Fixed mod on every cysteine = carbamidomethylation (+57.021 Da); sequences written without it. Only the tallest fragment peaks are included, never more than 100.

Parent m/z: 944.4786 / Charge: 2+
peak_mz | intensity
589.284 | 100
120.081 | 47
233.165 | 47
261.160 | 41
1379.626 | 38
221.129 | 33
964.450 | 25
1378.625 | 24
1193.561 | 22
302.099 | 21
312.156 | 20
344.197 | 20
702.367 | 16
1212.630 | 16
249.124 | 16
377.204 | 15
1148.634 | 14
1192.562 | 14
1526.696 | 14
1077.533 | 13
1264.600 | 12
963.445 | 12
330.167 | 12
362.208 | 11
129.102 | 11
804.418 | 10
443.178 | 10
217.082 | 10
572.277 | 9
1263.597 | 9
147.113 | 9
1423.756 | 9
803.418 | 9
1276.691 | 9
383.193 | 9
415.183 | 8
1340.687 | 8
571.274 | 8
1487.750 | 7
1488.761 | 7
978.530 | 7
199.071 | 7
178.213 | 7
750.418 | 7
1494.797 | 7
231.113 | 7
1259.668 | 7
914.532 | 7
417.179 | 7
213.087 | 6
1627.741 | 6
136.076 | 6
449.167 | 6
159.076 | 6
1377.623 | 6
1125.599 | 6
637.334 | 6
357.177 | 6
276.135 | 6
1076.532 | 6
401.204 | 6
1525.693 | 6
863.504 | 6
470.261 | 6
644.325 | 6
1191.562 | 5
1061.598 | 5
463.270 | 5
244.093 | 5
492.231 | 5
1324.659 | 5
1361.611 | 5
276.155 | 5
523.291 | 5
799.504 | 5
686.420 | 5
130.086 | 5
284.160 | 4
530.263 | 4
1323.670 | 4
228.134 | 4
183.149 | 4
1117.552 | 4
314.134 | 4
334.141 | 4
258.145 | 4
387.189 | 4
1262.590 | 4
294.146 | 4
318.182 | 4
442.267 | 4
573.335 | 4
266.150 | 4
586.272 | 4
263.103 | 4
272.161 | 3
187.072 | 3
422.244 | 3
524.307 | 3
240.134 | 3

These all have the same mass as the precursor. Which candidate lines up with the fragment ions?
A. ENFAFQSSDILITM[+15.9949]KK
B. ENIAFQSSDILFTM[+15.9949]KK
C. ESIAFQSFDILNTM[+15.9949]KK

Option C.

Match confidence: very strong
Fragment ions: {"120.081": "F immonium", "129.102": "y1-H2O", "130.086": "y1-NH3", "147.113": "y1", "199.071": "b2-H2O", "217.082": "b2", "312.156": "b3-H2O", "330.167": "b3", "383.193": "b4-H2O", "401.204": "b4", "422.244": "y3", "523.291": "y4", "530.263": "b5-H2O", "573.335": "y5-CH4SO", "637.334": "y5", "686.420": "y6-CH4SO", "750.418": "y6", "799.504": "y7-CH4SO", "863.504": "y7", "914.532": "y8-CH4SO", "978.530": "y8", "1061.598": "y9-CH4SO", "1125.599": "y9", "1148.634": "y10-CH4SO", "1212.630": "y10", "1276.691": "y11-CH4SO", "1323.670": "y11-NH3", "1324.659": "y11-NH3 M+1", "1340.687": "y11", "1423.756": "y12-CH4SO", "1487.750": "y12", "1488.761": "y12 M+1", "1494.797": "y13-CH4SO"}